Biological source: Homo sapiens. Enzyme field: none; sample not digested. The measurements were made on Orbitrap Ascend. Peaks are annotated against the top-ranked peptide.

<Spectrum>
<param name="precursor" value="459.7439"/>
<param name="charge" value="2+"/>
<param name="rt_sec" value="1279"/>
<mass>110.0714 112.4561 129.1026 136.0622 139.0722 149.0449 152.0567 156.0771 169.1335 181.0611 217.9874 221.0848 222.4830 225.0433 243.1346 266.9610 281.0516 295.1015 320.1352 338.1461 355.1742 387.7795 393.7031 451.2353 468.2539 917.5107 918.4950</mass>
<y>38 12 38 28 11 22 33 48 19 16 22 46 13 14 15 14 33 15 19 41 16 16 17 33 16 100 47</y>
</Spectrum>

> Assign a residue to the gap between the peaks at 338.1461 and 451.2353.
Between the peaks lies a gap of 113.0892, matching leucine or isoleucine (L/I), for which the residue mass is 113.0841.

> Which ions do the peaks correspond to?
| m/z | ion |
|---|---|
| 156.0771 | y1 |
| 355.1742 | y3 |
| 468.2539 | y4 |
| 338.1461 | b3 |
| 451.2353 | b4 |
| 320.1352 | b3-H2O |
| 110.0714 | imm(H) |

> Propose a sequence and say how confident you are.
AEHLIAQH - 98%

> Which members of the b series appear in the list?
b3 and b4.

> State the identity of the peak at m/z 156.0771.
m/z 156.0771: y1, the last residue (H), charge 1+.

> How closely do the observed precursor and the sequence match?
Compared with the calculated m/z (459.7432), the error amounts to +1.4 ppm.